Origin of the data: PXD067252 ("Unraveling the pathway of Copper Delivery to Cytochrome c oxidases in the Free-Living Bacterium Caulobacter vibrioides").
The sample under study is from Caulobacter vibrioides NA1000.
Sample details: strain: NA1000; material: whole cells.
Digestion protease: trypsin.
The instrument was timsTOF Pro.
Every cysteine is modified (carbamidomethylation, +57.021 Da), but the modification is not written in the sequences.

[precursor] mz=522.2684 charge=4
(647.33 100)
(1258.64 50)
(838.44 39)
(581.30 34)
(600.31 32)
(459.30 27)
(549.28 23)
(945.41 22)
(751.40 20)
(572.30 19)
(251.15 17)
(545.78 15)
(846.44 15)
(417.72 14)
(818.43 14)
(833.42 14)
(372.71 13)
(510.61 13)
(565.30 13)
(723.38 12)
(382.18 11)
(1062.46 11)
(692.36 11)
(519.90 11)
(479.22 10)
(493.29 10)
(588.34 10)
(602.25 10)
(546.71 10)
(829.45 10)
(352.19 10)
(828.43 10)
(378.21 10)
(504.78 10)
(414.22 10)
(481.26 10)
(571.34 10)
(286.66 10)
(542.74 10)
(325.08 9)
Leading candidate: IHTFTIDPATGVWPTHHR, high
PTMs: none | Chemical formula: C96H140N28O25 | Calculated monoisotopic mass: 2085.0544 Da | Backbone bonds with an ion: 9 of 17 | Observed mass: 2085.044 Da | Residues whose order the peaks leave open: I1-H2, F4-T5, I6-D7, G11-V12, P14-R18
Fragment ions: y5 (647.33), y11 (1258.64), y10(2+) (581.30), b5 (600.31), b10(2+) (549.28), y10-18(2+) (572.30), b2 (251.15), y9(2+) (545.78), y6 (833.42), b3 (352.19), b7 (828.43), b4-18 (481.26)